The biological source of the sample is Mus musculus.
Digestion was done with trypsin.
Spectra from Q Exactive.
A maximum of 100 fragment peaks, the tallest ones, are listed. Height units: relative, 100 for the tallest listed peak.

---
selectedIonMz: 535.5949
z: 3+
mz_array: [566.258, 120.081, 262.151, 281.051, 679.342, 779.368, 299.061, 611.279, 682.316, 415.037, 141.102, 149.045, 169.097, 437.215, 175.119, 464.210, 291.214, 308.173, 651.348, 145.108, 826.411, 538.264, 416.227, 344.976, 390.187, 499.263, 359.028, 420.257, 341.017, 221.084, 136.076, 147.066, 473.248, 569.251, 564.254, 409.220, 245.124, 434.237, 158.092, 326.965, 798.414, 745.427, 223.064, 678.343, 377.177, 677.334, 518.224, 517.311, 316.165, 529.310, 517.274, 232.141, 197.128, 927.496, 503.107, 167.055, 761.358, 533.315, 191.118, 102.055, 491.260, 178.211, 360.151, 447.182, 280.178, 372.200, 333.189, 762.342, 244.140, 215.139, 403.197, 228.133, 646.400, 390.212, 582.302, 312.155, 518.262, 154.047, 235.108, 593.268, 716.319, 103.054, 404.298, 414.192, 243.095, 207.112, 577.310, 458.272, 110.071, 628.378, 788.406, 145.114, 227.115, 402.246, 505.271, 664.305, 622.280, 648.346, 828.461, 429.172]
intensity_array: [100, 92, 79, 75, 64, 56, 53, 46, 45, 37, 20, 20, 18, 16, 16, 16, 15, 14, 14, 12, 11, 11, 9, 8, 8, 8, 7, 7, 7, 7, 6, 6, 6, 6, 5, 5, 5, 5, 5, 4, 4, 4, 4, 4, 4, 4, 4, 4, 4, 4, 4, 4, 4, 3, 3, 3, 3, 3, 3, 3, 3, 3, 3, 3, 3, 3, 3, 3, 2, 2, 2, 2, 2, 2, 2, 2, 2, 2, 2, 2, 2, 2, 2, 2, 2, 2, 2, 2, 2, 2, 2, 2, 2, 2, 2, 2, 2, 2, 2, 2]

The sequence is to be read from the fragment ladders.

The precursor at m/z 535.5949 with charge 3+ has a neutral mass of 1603.763 Da.

y-ion ladder, read starting at the C-terminus, from H2O plus a proton (19.018):
y1 175.119: +156.101 = R
y2 262.151: +87.032 = S
y3 377.177: +115.026 = D
y4 464.210: +87.033 = S
y5 611.279: +147.069 = F
y6 682.316: +71.037 = A
y7 779.368: +97.052 = P
Step from the final y ion to the whole peptide (MH+): 825.40 = residues left unassigned

b series (read from the N-terminus; start 1.007, a proton):
b1 308.173: +307.166 = Y with the terminal +144.10
b2 437.215: +129.042 = E
b3 566.258: +129.043 = E
b4 679.342: +113.084 = L/I
b5 826.411: +147.069 = F

Sequence matched: (+144.10)-YEELFPAFSDSR (theoretical mass 1603.764 Da). The steps do not tell L from I, so the letters chosen there are not shown by the ladders.

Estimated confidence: confident, 99%
Labelled peaks:
- 102.055: imm E
- 120.081: imm F
- 136.076: imm Y
- 141.102: internal-PA-CO
- 145.108: intact tag
- 158.092: y1-NH3
- 169.097: internal-PA
- 175.119: y1
- 207.112: internal-FS-CO
- 235.108: internal-FS
- 244.140: y2-H2O
- 245.124: y2-NH3
- 262.151: y2
- 280.178: a1
- 308.173: b1
- 316.165: internal-FPA
- 360.151: y3-NH3
- 377.177: y3
- 390.187: y7++
- 403.197: internal-PAFS
- 409.220: a2
- 437.215: b2
- 447.182: y4-NH3
- 464.210: y4
- 518.224: internal-PAFSD
- 538.264: a3
- 566.258: b3
- 593.268: y5-H2O
- 611.279: y5
- 651.348: a4
- 664.305: y6-H2O
- 679.342: b4
- 682.316: y6
- 761.358: y7-H2O
- 762.342: y7-NH3
- 779.368: y7
- 798.414: a5
- 826.411: b5